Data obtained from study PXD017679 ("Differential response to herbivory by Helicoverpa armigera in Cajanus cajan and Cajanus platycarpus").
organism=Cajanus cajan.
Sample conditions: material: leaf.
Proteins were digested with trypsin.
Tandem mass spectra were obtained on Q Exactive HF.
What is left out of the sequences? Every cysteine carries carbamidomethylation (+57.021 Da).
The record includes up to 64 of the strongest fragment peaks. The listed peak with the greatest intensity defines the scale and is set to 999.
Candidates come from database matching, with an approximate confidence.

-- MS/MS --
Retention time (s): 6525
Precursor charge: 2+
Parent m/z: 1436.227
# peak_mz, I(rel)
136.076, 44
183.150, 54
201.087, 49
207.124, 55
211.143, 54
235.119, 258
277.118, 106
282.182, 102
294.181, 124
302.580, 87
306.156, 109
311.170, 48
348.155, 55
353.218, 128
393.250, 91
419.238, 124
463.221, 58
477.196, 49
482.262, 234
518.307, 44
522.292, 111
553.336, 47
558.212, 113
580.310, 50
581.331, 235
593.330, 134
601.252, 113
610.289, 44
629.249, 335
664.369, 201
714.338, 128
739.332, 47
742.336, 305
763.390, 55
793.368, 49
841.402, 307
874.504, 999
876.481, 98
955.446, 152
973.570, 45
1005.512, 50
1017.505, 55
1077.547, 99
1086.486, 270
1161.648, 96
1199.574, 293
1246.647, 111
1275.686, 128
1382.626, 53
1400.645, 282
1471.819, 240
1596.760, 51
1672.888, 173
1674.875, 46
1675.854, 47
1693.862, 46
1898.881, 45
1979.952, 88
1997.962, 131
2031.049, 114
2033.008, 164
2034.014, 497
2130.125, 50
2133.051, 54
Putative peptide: YCPHALVNMISNPVNSTVPIAAEVFK
Confidence: 99%
Modifications: only the fixed ones
Intensity explained: 78%
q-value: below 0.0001
From protein: Malate dehydrogenase (KK1_014685, A0A151SWU6)
Neutral mass: 2870.439 Da
Residues whose order the peaks leave open: Y1-H4, S11-N12, P13-V14, S16-T17, P19-I20, F25-K26
Assignments:
136.076,Imm-Y
183.150,PI-CO internal
201.087,AE internal
207.124,PH-CO internal
211.143,PI internal
235.119,PH internal
282.182,PIA internal
294.181,y2
306.156,PHA internal
311.170,NPV internal
353.218,PIAA internal
393.250,y3
419.238,PHAL internal
482.262,PIAAE internal
518.307,PHALV internal
522.292,y4
558.212,b4
581.331,PIAAEV internal
593.330,y5
601.252,a5
629.249,b5
664.369,y6
714.338,a6
742.336,b6
841.402,b7
874.504,y8
955.446,b8
973.570,y9
1086.486,b9
1161.648,y11
1199.574,b10
1275.686,y12
1382.626,b12-H2O
1400.645,b12
1471.819,y14
1596.760,b14
1672.888,y16
1898.881,b17
1979.952,b18-H2O
1997.962,b18
2031.049,y19
2130.125,y20